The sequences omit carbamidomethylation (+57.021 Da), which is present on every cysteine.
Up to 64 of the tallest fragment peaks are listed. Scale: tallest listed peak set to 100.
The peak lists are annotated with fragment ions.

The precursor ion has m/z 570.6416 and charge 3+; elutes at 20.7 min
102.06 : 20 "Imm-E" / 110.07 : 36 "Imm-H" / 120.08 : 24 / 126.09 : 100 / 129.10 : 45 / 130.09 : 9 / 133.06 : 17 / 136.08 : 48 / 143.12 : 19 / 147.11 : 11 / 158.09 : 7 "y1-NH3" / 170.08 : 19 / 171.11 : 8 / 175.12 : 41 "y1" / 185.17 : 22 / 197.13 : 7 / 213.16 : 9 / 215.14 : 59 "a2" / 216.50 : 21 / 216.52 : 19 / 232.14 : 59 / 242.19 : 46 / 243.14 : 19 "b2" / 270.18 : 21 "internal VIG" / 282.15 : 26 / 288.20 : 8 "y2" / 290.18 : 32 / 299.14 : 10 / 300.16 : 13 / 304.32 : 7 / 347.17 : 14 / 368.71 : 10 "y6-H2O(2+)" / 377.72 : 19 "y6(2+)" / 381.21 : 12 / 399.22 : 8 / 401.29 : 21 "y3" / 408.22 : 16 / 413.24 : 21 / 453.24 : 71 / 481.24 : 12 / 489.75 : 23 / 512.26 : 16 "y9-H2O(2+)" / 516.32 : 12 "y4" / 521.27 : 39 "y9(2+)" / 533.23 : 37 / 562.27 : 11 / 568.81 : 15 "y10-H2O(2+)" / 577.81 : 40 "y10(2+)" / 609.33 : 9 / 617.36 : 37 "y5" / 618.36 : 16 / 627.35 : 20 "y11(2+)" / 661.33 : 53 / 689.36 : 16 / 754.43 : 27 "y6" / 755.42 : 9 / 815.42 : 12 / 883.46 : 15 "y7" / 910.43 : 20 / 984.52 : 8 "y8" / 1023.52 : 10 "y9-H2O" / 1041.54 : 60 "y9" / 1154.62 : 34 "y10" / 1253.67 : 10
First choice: LEK(+86.00)VIGTEHTDIIR
Certainty: 99%
Other possibilities: none
Formula: C74H124N20O26; Monoisotopic mass: 1708.8996 Da; Error: +2.0 ppm; Precursor neutral mass: 1708.903 Da; Residues whose order the peaks leave open: L1-E2

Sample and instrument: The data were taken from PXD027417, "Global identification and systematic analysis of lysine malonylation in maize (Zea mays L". The sample was sourced from Zea mays. Conditions of this sample: strain: Qingnong-11; material: young leaves; time: four-leaf stage; setting: greenhouse, 25 °C; extract: anti-malonyllysine antibody enrichment of tryptic peptides. Enzyme: trypsin. How were the spectra acquired? On Q Exactive Plus, using HCD.